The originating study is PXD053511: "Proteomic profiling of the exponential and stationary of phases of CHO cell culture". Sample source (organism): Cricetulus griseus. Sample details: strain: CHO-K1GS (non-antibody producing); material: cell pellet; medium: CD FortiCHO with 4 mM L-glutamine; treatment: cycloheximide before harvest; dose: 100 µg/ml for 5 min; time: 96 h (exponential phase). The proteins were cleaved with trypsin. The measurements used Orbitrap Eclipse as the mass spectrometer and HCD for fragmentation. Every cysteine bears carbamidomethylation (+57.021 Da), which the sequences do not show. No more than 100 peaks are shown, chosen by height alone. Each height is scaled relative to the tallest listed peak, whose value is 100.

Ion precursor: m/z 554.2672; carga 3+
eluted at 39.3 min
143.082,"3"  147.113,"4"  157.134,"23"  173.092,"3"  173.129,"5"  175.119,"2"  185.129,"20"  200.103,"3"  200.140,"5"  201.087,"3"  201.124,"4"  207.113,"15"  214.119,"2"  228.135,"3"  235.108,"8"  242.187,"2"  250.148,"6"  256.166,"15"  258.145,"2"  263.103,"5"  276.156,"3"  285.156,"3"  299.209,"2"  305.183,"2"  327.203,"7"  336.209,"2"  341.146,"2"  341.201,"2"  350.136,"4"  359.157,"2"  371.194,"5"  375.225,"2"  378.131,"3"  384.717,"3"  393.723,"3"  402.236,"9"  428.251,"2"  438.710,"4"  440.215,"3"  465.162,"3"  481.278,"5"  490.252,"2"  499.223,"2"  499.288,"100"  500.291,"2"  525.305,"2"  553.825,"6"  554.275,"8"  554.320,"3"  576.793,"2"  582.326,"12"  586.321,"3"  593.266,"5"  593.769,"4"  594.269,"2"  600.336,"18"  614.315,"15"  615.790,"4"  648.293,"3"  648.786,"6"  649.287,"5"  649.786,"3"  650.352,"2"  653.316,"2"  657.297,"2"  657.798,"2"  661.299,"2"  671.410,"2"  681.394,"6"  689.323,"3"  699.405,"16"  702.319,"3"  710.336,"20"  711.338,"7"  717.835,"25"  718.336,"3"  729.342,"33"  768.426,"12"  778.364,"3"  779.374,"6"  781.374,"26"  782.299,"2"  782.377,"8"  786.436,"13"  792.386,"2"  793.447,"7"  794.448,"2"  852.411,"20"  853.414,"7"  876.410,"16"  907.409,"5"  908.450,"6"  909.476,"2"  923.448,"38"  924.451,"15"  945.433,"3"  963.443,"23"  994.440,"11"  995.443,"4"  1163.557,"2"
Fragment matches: y1 = 175.119, y5 = 702.319, y8++ = 499.223, y10++ = 593.266, y11++ = 657.297, y11-H2O++ = 648.293, y11-NH3++ = 648.786, y10++ isotope = 593.769, y10++ 2nd isotope = 594.269, y11-NH3++ isotope = 649.287, y11-NH3++ 2nd isotope = 649.786, y11++ isotope = 657.798
Sequences that fit: {"FTVQSTTGHCVHMR": 0.75, "none of these": 0.25}